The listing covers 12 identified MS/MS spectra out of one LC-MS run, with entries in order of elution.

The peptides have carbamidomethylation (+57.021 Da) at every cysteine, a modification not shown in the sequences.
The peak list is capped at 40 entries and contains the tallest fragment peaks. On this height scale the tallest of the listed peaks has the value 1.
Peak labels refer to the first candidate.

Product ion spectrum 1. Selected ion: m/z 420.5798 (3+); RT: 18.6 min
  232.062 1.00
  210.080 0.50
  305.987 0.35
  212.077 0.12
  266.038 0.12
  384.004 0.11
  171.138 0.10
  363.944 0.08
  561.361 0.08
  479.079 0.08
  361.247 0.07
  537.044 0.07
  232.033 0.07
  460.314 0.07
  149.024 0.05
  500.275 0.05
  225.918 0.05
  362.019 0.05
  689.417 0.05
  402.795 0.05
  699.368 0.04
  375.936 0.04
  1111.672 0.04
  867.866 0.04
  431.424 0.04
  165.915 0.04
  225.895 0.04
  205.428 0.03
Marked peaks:
| m/z | ion |
|---|---|
| 361.25 | y3 +TLK |
| 460.31 | y4 +V |
| 561.36 | y5 +T |
| 689.42 | y7 +GA |
| 500.28 | b4 |
| 699.37 | b7 +AGA |
ID: KLEEAGATVTLK (0.90)
Formula: C55H98N14O19

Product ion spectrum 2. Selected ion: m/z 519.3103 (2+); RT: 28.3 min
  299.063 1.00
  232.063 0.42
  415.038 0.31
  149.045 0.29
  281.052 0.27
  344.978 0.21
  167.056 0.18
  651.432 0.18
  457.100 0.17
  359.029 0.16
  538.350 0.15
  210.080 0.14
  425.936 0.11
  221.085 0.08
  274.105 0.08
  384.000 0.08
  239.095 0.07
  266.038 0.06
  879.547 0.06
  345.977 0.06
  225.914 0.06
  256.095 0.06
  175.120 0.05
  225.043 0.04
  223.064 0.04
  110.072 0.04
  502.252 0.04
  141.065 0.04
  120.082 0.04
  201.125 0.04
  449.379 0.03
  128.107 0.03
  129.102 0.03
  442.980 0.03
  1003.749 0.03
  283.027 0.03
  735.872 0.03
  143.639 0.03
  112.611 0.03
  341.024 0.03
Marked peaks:
| m/z | ion |
|---|---|
| 175.12 | y1 +R |
| 538.35 | y4 +LHL |
| 651.43 | y5 +I |
| 879.55 | y7 +DI |
| 274.11 | b3 +GTD |
| 141.07 | b2-H2O |
| 256.10 | b3-H2O |
| 110.07 | Imm-H |
ID: GTDIILHLR (0.90)
Formula: C46H80N14O13

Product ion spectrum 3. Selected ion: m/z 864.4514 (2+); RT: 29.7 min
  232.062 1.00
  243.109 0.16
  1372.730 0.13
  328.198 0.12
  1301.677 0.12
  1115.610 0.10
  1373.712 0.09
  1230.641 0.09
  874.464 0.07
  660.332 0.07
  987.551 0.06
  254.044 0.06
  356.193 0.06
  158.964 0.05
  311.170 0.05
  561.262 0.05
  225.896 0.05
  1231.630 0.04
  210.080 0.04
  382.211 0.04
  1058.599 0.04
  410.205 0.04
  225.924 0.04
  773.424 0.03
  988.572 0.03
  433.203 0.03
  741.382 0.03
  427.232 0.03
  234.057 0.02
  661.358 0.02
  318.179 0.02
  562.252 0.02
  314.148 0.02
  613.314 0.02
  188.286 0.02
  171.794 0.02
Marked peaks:
| m/z | ion |
|---|---|
| 318.18 | y3 +GNK |
| 433.20 | y4 +D |
| 561.26 | y5 +Q |
| 660.33 | y6 +V |
| 773.42 | y7 +I |
| 874.46 | y8 +T |
| 987.55 | y9 +I |
| 1058.60 | y10 +A |
| 1115.61 | y11 +G |
| 1230.64 | y12 +D |
| 1301.68 | y13 +A |
| 1372.73 | y14 +A |
| 243.11 | b3 +AGN |
| 356.19 | b4 +I |
| 427.23 | b5 +A |
| 410.21 | b5-NH3 |
| 328.20 | a4 |
ID: AGNIAADGAITIVQDGNK (0.99)
Formula: C72H122N22O27

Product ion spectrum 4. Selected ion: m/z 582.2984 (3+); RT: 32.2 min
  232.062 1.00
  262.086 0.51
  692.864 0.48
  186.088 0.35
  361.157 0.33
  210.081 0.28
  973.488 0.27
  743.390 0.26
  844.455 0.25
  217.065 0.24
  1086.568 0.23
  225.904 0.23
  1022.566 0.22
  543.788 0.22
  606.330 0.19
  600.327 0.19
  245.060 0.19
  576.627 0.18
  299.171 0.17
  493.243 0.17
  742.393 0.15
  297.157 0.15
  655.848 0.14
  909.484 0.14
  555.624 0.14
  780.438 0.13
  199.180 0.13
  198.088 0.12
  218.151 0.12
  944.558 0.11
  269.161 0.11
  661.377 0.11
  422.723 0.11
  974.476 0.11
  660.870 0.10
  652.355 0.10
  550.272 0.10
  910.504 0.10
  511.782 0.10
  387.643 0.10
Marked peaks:
| m/z | ion |
|---|---|
| 218.15 | y2 +AK |
| 493.24 | y5 +GM[+15.9949]A |
| 606.33 | y6 +L |
| 743.39 | y7 +H |
| 422.72 | y8 2+ +T |
| 973.49 | y9 +E |
| 1086.57 | y10 +L |
| 543.79 | y10 2+ |
| 600.33 | y11 2+ +I |
| 692.86 | y13 2+ +GQ |
| 742.39 | y14 2+ +V |
| 262.09 | b2 +M[+15.9949]N |
| 361.16 | b3 +V |
| 780.44 | y8-CH4SO |
| 909.48 | y9-CH4SO |
| 1022.57 | y10-CH4SO |
| 655.85 | y12-NH3 2+ |
| 660.87 | y13-CH4SO 2+ |
| 198.09 | b2-CH4SO |
| 245.06 | b2-NH3 |
| 297.16 | b3-CH4SO |
| 576.63 | prec-NH3 3+ |
| 186.09 | GQ internal |
| 299.17 | GQI internal |
| 661.38 | y13-CH4SO 2+ iso1 |
ID: M[+15.9949]NVGQILETHLGM[+15.9949]AAK (0.99)
Formula: C73H125N21O24S2

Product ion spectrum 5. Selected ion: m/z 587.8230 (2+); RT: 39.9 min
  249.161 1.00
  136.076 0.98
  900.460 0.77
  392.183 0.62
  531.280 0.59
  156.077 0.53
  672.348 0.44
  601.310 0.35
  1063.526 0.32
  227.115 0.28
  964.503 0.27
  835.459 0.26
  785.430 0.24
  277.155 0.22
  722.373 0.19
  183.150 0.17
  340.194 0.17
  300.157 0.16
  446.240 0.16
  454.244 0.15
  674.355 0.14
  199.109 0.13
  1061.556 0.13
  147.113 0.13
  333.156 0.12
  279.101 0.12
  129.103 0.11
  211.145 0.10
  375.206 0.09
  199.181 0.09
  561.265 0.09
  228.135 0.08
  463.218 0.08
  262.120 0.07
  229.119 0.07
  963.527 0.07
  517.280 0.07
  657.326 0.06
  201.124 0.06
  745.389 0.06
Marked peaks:
| m/z | ion |
|---|---|
| 147.11 | y1 +K |
| 722.37 | y6 |
| 835.46 | y7 +I |
| 964.50 | y8 +E |
| 1061.56 | y9 +P |
| 531.28 | y9 2+ |
| 211.15 | b2 +LP |
| 129.10 | y1-H2O |
| 183.15 | a2 |
ID: LPEIDAEFLK (0.99)
Formula: C55H87N11O17

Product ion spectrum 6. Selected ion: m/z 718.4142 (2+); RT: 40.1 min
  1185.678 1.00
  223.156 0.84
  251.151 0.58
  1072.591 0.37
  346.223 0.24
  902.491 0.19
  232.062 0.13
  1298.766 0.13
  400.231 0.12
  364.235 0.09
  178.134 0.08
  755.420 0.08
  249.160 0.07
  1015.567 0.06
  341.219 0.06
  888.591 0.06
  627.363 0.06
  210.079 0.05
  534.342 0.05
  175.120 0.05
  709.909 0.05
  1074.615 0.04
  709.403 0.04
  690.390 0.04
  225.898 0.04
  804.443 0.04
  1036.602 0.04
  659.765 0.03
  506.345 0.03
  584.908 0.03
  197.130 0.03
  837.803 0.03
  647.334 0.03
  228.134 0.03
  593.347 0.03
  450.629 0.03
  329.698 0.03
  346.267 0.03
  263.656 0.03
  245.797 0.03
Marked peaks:
| m/z | ion |
|---|---|
| 175.12 | y1 +R |
| 400.23 | y4 +PGA |
| 627.36 | y6 +NL |
| 755.42 | y7 +Q |
| 902.49 | y8 +F |
| 1015.57 | y9 +L |
| 1072.59 | y10 +G |
| 1185.68 | y11 +L |
| 593.35 | y11 2+ |
| 1298.77 | y12 +I |
| 251.15 | b2 +HI |
| 364.24 | b3 +L |
| 534.34 | b5 +GL |
| 1036.60 | b9 |
| 346.22 | b3-H2O |
| 223.16 | a2 |
| 506.35 | a5 |
| 709.40 | prec-H2O 2+ |
| 709.91 | prec-NH3 2+ |
| 228.13 | NL internal |
ID: HILGLFQNLPGAR (0.99)
Formula: C66H106N20O16

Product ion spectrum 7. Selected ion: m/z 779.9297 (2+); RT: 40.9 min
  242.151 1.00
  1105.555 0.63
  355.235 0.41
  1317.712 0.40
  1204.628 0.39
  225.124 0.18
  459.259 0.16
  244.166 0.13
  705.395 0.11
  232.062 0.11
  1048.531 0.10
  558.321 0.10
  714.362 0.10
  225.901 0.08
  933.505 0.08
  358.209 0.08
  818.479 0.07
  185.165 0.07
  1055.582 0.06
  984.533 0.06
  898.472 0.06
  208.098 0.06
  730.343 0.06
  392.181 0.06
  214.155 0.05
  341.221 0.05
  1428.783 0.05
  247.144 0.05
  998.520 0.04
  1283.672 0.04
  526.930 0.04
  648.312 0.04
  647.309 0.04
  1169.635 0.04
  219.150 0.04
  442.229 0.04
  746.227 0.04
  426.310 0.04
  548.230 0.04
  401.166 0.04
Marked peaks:
| m/z | ion |
|---|---|
| 244.17 | y2 +PK |
| 358.21 | y3 +N |
| 459.26 | y4 +T |
| 558.32 | y5 +V |
| 705.40 | y6 +F |
| 818.48 | y7 +L |
| 933.51 | y8 +D |
| 1048.53 | y9 +D |
| 1105.56 | y10 +G |
| 1204.63 | y11 +V |
| 1317.71 | y12 +L |
| 242.15 | b2 +IQ |
| 355.24 | b3 +L |
| 442.23 | y4-NH3 |
| 225.12 | b2-NH3 |
| 214.16 | a2 |
| 219.15 | FV-CO internal |
| 247.14 | FV internal |
| 341.22 | QLV internal |
| 401.17 | GDDL internal |
ID: IQLVGDDLFVTNPK (0.99)
Formula: C71H115N17O22

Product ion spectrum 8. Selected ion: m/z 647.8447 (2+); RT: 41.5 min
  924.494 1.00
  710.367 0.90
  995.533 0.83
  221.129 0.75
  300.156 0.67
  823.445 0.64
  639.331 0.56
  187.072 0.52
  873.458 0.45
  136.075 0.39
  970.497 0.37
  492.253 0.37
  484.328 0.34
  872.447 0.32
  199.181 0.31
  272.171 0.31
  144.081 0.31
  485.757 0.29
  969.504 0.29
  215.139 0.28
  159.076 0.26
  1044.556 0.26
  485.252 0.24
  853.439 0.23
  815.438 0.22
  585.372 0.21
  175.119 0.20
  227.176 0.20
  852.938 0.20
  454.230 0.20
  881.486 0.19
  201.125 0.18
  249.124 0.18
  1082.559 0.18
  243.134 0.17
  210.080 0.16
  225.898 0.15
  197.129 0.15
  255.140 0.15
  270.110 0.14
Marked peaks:
| m/z | ion |
|---|---|
| 175.12 | y1 +R |
| 272.17 | y2 +P |
| 492.25 | y4 +GY |
| 639.33 | y5 +F |
| 710.37 | y6 +A |
| 823.45 | y7 +L |
| 924.49 | y8 +T |
| 995.53 | y9 +A |
| 187.07 | b2 +DA |
| 300.16 | b3 +L |
| 255.14 | y2-NH3 |
| 454.23 | b5-H2O |
| 159.08 | a2 |
| 197.13 | TL-H2O internal |
| 215.14 | TL internal |
| 136.08 | Imm-Y |
ID: DALATLAFGYPR (0.99)
Formula: C60H91N15O17
Further peaks fit a co-eluting peptide: ELLSTYDFPGDDTPVIR (3+), giving b2 243.13, y4 484.33, y5 585.37, y8 872.45, y9 969.50

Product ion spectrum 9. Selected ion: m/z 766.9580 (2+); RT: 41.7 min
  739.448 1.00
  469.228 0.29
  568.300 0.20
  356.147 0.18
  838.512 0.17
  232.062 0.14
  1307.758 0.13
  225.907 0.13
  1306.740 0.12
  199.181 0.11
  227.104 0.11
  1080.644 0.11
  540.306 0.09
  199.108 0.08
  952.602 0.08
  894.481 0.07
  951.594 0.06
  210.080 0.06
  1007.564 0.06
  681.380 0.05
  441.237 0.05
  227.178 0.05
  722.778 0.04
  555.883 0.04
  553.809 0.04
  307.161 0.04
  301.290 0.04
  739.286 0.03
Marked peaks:
| m/z | ion |
|---|---|
| 739.45 | y7 |
| 838.51 | y8 +V |
| 951.59 | y9 +L |
| 1080.64 | y10 +E |
| 1306.74 | y12 +PE |
| 227.18 | b2 +II |
| 199.18 | a2 |
| 199.11 | TP internal |
| 227.10 | PE internal |
| 356.15 | PEE internal |
| 469.23 | IPEE internal |
| 568.30 | PEELV internal |
ID: IIPEELVPVTPIGR (0.90)
Formula: C71H121N17O20

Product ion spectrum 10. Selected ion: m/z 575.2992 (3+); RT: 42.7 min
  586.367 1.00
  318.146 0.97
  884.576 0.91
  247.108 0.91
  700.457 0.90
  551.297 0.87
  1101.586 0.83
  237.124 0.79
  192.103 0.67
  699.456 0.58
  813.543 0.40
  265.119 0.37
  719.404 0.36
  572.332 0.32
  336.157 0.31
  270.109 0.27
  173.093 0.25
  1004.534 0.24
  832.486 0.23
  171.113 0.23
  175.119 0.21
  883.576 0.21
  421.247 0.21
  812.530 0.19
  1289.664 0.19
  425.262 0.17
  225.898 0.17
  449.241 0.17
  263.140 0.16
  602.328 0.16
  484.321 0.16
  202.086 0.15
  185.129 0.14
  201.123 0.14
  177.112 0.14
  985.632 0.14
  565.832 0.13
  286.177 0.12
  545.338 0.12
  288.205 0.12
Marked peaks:
| m/z | ion |
|---|---|
| 175.12 | y1 +R |
| 288.21 | y2 +I |
| 425.26 | y3 +H |
| 572.33 | y4 +F |
| 719.40 | y5 +F |
| 832.49 | y6 +L |
| 1004.53 | y8 +GD |
| 1101.59 | y9 +P |
| 551.30 | y9 2+ |
| 1289.66 | y11 +ST |
| 265.12 | b2 +YT |
| 336.16 | b3 +A |
| 247.11 | b2-H2O |
| 318.15 | b3-H2O |
| 237.12 | a2 |
| 171.11 | AV internal |
| 173.09 | TA internal |
| 270.11 | PGD internal |
ID: YTAVSTPGDLFFHIR (0.99)
Formula: C81H118N20O22
Further peaks fit a co-eluting peptide: YTALIGALGLR (2+), giving b4 449.24, y6 586.37, y7 699.46, y9 883.58

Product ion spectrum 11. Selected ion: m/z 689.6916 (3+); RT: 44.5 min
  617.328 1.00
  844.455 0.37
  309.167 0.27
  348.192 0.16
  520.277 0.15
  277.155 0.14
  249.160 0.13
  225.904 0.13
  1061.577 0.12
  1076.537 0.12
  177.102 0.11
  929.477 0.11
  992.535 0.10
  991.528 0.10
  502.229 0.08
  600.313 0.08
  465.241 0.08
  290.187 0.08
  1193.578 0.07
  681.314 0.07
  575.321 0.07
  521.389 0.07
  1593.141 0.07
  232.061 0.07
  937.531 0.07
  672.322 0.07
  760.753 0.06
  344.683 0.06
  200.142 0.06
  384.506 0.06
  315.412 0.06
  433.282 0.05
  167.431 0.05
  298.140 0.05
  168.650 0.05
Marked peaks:
| m/z | ion |
|---|---|
| 520.28 | y5 |
| 617.33 | y6 +P |
| 309.17 | y6 2+ |
| 344.68 | y7 2+ +A |
| 844.46 | y9 +GV |
| 991.53 | y10 +F |
| 277.16 | b2 +LY |
| 348.19 | b3 +A |
| 575.32 | b5 +IN |
| 929.48 | b9 |
| 1076.54 | b10 +F |
| 249.16 | a2 |
| 298.14 | PEA internal |
| 502.23 | PEAGF internal |
| 992.54 | y10 iso1 |
ID: LYAINPEAGFFGVAPGTNTK (0.90)
Formula: C96H143N23O28

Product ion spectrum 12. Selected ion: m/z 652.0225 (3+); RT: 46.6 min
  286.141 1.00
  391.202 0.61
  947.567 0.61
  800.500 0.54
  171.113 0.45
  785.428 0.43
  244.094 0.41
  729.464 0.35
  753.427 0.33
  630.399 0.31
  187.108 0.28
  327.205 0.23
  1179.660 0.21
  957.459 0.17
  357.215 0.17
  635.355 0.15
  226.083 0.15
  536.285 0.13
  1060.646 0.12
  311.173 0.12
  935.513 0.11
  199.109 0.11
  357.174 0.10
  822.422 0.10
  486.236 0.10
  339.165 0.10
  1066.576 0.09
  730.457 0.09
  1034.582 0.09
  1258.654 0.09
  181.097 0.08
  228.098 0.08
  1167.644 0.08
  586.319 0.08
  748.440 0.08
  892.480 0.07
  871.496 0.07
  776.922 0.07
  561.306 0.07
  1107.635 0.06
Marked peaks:
| m/z | ion |
|---|---|
| 391.20 | y3 +PM[+15.9949]K |
| 561.31 | y5 +GL |
| 822.42 | y7 +NF |
| 935.51 | y8 +I |
| 1034.58 | y9 +V |
| 586.32 | y10 2+ +H |
| 1258.65 | y11 +S |
| 785.43 | y14 2+ +PTI |
| 892.48 | y16 2+ +DV |
| 171.11 | b2 +GL |
| 286.14 | b3 +D |
| 327.21 | y3-CH4SO |
| 1107.64 | y10-CH4SO |
| 753.43 | y14-CH4SO 2+ |
| 776.92 | y14-NH3 2+ |
| 536.29 | PTISH internal |
| 635.36 | PTISHV internal |
ID: GLDVPTISHVINFGLPM[+15.9949]K (0.99)
Formula: C89H144N22O25S

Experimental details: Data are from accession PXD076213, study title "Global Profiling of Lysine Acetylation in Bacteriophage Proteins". The study profiles lysine acetylation across the proteome of the Acinetobacter baumannii phage vB_AbaM_DLP3. It compares purified phage particles with phage-infected host cells sampled 15 minutes after infection, and tests several protein solubilisation methods (urea, RapiGest, deoxycholate) to improve coverage. For digestion, trypsin was used. The mass spectrometer used was Q Exactive HF, with HCD as the fragmentation method.